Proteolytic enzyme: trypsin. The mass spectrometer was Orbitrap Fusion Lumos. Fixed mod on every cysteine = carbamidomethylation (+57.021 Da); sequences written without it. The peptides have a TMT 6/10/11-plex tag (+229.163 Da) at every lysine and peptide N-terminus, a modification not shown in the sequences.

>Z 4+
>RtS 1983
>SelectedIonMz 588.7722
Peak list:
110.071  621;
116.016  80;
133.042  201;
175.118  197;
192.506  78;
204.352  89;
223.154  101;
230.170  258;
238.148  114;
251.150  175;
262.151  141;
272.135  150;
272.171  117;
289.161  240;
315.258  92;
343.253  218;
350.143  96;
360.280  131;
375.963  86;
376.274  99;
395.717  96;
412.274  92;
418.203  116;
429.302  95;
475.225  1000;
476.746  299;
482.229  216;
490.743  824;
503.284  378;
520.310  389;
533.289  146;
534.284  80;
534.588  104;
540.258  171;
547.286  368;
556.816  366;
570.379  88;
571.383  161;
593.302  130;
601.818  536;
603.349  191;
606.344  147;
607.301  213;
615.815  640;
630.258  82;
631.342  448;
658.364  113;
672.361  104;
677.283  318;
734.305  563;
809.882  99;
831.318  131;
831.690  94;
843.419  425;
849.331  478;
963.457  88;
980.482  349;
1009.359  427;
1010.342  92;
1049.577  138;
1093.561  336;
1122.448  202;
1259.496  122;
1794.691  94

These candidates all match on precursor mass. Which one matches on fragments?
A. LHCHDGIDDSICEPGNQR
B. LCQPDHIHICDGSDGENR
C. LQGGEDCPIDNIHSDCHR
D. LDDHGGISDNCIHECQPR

B

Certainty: 99%
Peak identities:
  110.07 imm H
  133.04 imm C(cam)
  175.12 y1+
  223.15 internal-HI-CO
  230.17 whole tag
  251.15 internal-HI
  272.14 y2-NH3+
  289.16 y2+
  315.26 a1+
  343.25 b1+
  350.14 internal-PDH
  418.20 y3+
  475.23 y4+
  482.23 b6-NH3++
  490.74 b6++
  503.28 b2+
  540.26 b11+++
  547.29 b7++
  603.35 a3+
  607.30 b8-NH3++
  615.82 b8++
  630.26 y11++
  631.34 b3+
  672.36 b9++
  677.28 y6+
  734.31 y7+
  809.88 b11++
  831.32 y8-H2O+
  843.42 b5+
  849.33 y8+
  963.46 b6-NH3+
  980.48 b6+
  1009.36 y9+
  1093.56 b7+
  1122.45 y10+
  1259.50 y11+